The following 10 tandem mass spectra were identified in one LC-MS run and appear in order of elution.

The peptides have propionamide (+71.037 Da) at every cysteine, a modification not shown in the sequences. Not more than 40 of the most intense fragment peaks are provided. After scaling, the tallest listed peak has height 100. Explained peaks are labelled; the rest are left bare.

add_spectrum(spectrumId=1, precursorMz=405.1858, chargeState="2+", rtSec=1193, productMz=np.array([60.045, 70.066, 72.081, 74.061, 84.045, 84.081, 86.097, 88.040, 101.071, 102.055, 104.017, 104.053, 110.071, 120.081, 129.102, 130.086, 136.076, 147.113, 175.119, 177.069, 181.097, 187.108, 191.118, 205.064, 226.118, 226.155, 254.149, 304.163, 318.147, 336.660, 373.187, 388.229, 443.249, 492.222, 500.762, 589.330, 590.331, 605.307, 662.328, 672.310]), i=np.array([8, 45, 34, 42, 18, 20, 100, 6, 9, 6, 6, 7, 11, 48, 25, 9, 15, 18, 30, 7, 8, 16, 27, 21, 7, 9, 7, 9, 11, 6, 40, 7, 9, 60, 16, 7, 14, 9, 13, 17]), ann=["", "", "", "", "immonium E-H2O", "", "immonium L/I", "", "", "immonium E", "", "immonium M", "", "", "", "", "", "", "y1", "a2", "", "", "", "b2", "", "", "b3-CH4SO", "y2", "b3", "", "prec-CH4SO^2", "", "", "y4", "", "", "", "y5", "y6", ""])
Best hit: M(+15.99)GLGMER
Chance of being right: 0.99
Molecular formula: C31H56N10O11S2 | Monoisotopic mass: 808.3571 Da | Intensity explained: 43% | Order not shown by the fragments: G4-M5

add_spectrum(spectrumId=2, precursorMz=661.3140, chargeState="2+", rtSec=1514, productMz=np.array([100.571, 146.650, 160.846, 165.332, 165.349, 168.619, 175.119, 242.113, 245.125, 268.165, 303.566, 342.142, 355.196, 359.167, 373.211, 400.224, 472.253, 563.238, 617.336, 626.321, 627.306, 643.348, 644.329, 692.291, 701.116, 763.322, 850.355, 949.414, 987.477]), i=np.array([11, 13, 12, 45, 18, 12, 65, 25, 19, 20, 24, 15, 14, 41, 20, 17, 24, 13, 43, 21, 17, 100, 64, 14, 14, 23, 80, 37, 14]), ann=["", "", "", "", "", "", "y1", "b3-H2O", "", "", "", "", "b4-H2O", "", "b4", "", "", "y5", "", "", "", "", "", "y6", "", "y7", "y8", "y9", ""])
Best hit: ASTLVSAEESGDR
Chance of being right: 0.99
Molecular formula: C52H88N16O24 | Monoisotopic mass: 1320.6157 Da | Intensity explained: 35% | Protein match: Transmembrane protein 41A (TMEM41A, Q08D99) | Order not shown by the fragments: A1-L4, E9-D12

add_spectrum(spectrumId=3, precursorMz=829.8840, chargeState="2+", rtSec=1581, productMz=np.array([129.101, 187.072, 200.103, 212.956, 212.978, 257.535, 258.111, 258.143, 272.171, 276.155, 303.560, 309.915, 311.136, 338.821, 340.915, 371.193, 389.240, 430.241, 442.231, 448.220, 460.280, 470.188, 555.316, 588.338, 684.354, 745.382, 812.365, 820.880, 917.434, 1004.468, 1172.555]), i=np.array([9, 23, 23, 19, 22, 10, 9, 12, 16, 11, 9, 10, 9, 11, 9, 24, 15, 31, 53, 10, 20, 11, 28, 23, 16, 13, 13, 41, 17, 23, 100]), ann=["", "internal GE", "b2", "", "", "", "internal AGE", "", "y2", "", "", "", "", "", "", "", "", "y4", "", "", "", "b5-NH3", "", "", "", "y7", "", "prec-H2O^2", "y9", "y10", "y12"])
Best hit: QAGETPASGDSLDGTPR
Chance of being right: 0.90
Molecular formula: C66H107N21O29 | Monoisotopic mass: 1657.7544 Da | Intensity explained: 48% | Order not shown by the fragments: Q1-A2, G3-T5, P6-A7, G9-D10, S11-D13, G14-T15, P16-R17

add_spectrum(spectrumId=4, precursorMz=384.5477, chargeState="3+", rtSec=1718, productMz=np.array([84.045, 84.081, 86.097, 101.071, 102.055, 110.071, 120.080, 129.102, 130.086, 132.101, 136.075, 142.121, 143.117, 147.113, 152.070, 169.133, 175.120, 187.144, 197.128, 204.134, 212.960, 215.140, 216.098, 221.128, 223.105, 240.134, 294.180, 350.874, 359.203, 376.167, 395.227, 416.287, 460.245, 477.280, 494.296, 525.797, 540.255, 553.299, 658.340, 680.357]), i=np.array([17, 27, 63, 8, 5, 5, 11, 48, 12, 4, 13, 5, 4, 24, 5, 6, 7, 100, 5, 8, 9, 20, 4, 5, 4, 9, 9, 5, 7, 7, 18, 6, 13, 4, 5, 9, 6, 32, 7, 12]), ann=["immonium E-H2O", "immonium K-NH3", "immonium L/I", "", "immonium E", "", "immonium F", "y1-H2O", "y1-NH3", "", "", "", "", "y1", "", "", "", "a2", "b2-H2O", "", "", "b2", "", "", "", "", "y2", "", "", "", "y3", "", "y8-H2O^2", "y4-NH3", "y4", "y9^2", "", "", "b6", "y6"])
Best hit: TLEKDAVTFK
Chance of being right: 0.99
Molecular formula: C52H86N12O17 | Monoisotopic mass: 1150.6234 Da | Intensity explained: 72% | Protein match: Peroxiredoxin-like 2A (PRXL2A, Q3ZBK2) | Order not shown by the fragments: E3-K4, D5-A6

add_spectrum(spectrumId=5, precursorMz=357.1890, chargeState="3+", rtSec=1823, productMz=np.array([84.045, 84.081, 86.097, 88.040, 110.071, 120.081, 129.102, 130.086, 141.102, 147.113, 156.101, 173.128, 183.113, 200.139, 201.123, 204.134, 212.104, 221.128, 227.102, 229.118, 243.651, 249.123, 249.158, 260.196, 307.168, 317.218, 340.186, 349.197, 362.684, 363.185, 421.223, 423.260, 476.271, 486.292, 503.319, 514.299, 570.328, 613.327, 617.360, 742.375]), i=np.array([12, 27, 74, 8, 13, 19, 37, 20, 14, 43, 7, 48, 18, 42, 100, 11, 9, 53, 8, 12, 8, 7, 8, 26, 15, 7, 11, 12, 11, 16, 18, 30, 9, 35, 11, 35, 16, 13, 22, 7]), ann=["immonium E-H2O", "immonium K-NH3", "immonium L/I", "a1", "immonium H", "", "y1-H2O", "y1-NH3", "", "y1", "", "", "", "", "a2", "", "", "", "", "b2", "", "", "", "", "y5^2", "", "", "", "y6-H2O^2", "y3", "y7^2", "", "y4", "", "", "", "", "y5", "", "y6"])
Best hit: DIVEHLSEK
Chance of being right: 0.99
Molecular formula: C46H76N12O17 | Monoisotopic mass: 1068.5451 Da | Intensity explained: 49% | Protein match: UDP-glucuronosyltransferase (UGT1A6, O18736) | Order not shown by the fragments: D1-I2, S7-E8

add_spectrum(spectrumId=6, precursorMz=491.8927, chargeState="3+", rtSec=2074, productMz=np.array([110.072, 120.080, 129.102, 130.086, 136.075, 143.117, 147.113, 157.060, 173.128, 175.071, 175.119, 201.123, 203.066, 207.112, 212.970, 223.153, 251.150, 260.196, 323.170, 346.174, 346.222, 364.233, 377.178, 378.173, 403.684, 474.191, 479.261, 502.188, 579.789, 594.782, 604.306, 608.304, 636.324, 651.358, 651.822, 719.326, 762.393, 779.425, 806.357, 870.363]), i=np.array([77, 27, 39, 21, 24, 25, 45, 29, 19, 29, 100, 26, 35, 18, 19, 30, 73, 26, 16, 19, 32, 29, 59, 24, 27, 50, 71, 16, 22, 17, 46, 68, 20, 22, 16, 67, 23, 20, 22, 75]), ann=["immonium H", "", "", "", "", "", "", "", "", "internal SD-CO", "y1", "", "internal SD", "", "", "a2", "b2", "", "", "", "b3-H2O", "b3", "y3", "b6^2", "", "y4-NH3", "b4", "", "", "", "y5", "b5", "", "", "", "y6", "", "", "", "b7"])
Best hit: HLIDEM(+15.99)DLNSDR
Chance of being right: 0.99
Molecular formula: C59H96N18O24S | Monoisotopic mass: 1472.6566 Da | Intensity explained: 61% | Protein match: Reticulocalbin-2 (RCN2, Q0VCQ9) | Order not shown by the fragments: H1-L2, L8-N9, S10-D11

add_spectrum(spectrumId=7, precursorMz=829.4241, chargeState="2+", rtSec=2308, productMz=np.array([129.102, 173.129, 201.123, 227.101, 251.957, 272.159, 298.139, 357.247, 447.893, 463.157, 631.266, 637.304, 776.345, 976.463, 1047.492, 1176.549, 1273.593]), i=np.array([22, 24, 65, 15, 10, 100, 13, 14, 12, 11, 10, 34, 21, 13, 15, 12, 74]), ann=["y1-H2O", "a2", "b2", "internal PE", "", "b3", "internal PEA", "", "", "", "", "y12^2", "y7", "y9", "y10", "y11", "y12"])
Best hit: TVALPEATVNQTDGNK
Chance of being right: 0.90
Molecular formula: C69H116N20O27 | Monoisotopic mass: 1656.8319 Da | Intensity explained: 88% | Protein match: WASH complex subunit 2A (WASHC2A, F1MTG3) | Order not shown by the fragments: T1-V2, T8-V9, N10-K16

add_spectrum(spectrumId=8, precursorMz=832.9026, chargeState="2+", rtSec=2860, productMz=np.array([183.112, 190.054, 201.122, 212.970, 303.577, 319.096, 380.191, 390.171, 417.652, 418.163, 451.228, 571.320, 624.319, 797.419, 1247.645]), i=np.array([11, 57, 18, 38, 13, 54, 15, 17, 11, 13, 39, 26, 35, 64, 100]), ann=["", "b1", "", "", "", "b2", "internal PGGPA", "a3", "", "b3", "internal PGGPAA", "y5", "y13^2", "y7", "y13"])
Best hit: (+42.01)-M(+15.99)EVPGGPAAPEPGEIR
Chance of being right: 0.90
Molecular formula: C71H113N19O25S | Monoisotopic mass: 1663.7876 Da | Intensity explained: 82% | Protein match: DNA fragmentation factor subunit alpha (DFFA, Q0VC37) | Order not shown by the fragments: P4-A9, P10-E11, P12-R16

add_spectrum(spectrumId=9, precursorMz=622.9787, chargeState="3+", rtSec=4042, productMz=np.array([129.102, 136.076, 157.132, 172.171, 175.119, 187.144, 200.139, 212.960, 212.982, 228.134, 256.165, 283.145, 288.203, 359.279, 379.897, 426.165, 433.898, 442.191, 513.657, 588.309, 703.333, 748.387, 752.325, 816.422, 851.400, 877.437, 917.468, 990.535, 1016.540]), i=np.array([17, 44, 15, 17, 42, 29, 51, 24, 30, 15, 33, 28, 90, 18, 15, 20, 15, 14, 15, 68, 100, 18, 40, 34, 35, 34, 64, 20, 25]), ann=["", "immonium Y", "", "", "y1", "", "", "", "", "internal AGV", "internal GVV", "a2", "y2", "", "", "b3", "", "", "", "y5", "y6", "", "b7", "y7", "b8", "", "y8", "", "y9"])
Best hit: FYDPTAGVVTLDGQDLR
Chance of being right: 0.99
Molecular formula: C83H127N21O28 | Monoisotopic mass: 1865.9159 Da | Intensity explained: 66% | Protein match: Mitochondrial potassium channel ATP-binding subunit (ABCB8, G3MYQ9) | Order not shown by the fragments: F1-D3, P4-G7, G13-D15

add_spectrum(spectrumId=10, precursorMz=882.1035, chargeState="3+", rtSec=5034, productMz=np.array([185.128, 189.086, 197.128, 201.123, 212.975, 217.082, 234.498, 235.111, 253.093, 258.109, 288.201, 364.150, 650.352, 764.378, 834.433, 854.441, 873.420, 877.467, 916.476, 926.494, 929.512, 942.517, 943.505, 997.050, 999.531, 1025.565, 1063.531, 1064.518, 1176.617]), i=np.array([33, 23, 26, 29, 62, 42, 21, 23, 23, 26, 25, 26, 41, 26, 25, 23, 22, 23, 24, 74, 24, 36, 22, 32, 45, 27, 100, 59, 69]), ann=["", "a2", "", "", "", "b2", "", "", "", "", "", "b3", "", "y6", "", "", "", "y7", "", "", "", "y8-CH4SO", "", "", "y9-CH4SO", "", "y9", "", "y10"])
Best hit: SEFNAYSQEVITVLGEIDLM(+15.99)LEK
Chance of being right: 0.90
Molecular formula: C117H186N26O41S | Monoisotopic mass: 2643.2990 Da | Intensity explained: 38% | Protein match: Aldehyde dehydrogenase (ALDH3A2, A0A3Q1LV44) | Order not shown by the fragments: S1-E2, N4-V13, G15-E16, D18-K23

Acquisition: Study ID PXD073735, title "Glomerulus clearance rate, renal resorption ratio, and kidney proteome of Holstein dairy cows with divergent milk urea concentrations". The material is from Bos taurus. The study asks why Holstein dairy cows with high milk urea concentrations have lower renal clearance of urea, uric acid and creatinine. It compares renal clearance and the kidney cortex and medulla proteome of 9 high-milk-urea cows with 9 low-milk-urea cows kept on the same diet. Proteins were cut into peptides with trypsin. Analysis was carried out on Q Exactive HF.